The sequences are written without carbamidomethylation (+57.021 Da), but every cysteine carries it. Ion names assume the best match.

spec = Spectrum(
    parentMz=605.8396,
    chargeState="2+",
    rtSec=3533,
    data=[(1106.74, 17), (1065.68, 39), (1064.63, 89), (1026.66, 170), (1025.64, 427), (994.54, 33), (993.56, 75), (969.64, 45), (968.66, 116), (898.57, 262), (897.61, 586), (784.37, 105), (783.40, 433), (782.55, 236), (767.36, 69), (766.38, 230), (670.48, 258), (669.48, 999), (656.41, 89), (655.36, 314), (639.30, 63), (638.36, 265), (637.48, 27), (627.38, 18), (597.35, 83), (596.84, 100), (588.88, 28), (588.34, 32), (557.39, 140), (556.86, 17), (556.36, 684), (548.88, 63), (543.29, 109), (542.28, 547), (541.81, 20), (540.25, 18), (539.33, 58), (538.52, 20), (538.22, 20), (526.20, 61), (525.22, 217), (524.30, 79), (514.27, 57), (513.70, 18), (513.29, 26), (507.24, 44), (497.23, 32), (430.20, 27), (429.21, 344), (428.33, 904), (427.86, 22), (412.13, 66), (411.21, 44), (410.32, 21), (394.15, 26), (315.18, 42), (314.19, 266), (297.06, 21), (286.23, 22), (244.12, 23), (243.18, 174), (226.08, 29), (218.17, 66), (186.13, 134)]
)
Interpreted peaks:
y2 218.17
y4 428.33
y5 556.36
y6 669.48
y7 782.55
y8 897.61
y9 968.66
y10 1025.64
y10++ 513.29
y11++ 548.88
b2 186.13
b3 243.18
b4 314.19
b6 542.28
b7 655.36
b8 783.40
b10 993.56
b11 1064.63
y4-H2O 410.32
y5-NH3 539.33
b3-NH3 226.08
b4-NH3 297.06
b5-H2O 411.21
b5-NH3 412.13
b6-H2O 524.30
b6-NH3 525.22
b7-H2O 637.48
b7-NH3 638.36
b8-NH3 766.38
a4 286.23
a6 514.27
parent-H2O++ 596.84
b6-NH3 iso1 526.20
y5-NH3 iso1 540.25
b6 iso1 543.29
b7-NH3 iso1 639.30
b7 iso1 656.41
y6 iso1 670.48
b8-NH3 iso1 767.36
b8 iso1 784.37
y8 iso1 898.57
y9 iso1 969.64
b10 iso1 994.54
y10 iso1 1026.66
b11 iso1 1065.68
Call: NAGADIIQPIAK [0.99]
Modifications: none
Elemental formula: C53H91N15O17
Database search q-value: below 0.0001
Protein: Transketolase (AB1Y20_001619, A0AB34K965)
Location: 398-409

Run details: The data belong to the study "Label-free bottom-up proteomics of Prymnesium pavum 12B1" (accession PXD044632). Origin (species): Prymnesium parvum. Sample conditions: strain: 12B1; material: lyophilized cell pellet; extract: tryptic peptides (urea/SDS lysate). The proteins underwent trypsin digestion. Setup: Orbitrap Fusion, CID. Fragments were measured at unit resolution, so match them within 0.5 m/z.